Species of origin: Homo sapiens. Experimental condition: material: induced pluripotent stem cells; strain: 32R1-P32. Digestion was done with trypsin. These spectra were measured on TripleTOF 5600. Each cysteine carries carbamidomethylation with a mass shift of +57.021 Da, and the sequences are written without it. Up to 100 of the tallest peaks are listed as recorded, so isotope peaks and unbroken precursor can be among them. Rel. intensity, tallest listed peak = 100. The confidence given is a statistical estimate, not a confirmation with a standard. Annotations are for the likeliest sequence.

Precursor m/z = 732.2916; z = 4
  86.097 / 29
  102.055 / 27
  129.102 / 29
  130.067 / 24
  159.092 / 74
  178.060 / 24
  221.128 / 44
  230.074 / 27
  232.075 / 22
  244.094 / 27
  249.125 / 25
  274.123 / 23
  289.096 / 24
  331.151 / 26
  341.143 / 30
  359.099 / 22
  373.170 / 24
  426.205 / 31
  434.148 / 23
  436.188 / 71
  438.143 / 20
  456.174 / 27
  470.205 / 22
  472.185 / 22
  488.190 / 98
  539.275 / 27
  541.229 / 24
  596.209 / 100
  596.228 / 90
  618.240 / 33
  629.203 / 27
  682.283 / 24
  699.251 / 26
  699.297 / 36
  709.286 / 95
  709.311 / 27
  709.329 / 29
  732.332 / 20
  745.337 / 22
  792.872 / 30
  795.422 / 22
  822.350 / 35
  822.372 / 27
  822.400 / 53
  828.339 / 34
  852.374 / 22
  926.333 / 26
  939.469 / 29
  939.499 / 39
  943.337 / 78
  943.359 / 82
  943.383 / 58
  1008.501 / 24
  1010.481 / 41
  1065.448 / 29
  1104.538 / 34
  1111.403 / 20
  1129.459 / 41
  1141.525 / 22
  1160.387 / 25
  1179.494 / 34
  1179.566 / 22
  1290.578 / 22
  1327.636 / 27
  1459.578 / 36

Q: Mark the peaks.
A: 436.188: y3, 596.209: y4, 709.311: y5, 822.372: y6, 1179.494: y10, 373.170: b3, 488.190: b4, 699.297: b6, 828.339: b7, 943.359: b8, 472.185: b8²⁺, 1129.459: b9, 1459.578: b12, 129.102: y1-H2O, 130.067: y2-NH3²⁺, 341.143: b6-H2O²⁺, 926.333: b8-NH3, 244.094: int GGE, 456.174: int DPNE, 86.097: imm L/I, 102.055: imm E, 159.092: imm W

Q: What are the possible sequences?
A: KEDDPNEDWCAVCQNGGELLCCEK, probability 99%

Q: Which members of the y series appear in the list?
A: y3, y4, y5, y6 and y10.

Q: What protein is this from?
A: Transcription intermediary factor 1-alpha (TRIM24, O15164), residues 820 to 843.

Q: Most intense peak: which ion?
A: m/z 596.209 is y4: the last 4 residues (CCEK), charge 1+.